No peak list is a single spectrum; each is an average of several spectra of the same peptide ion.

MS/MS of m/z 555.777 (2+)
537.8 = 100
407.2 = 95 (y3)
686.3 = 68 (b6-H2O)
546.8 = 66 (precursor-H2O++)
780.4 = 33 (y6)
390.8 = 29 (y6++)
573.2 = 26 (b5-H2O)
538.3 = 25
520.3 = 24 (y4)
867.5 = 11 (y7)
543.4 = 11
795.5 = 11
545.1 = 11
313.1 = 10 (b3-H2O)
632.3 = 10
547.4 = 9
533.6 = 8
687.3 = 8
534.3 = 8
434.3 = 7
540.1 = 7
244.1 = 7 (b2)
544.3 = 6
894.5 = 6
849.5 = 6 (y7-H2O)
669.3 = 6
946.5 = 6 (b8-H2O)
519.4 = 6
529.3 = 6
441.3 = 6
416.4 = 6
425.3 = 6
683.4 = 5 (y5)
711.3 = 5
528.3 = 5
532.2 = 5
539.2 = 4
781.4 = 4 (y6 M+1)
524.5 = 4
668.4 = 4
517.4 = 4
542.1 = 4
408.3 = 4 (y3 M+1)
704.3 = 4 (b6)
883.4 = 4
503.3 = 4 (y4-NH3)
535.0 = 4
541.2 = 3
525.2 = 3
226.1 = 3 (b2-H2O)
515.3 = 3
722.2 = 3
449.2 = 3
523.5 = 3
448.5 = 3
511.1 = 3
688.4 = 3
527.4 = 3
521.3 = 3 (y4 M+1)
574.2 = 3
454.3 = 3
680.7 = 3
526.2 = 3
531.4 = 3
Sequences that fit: {"ENSPYLPYK": "confident"}
PTMs: none
Formula: C52H75N11O16
Theoretical neutral mass: 1109.5393 Da
Share of listed intensity explained: 54%
Order not fixed by the main ion series: E1-N2, P7-K9

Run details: The sample analysed here came from Schizosaccharomyces pombe. Fragmented by CID. The fragment scans are low resolution (about ±0.5 m/z).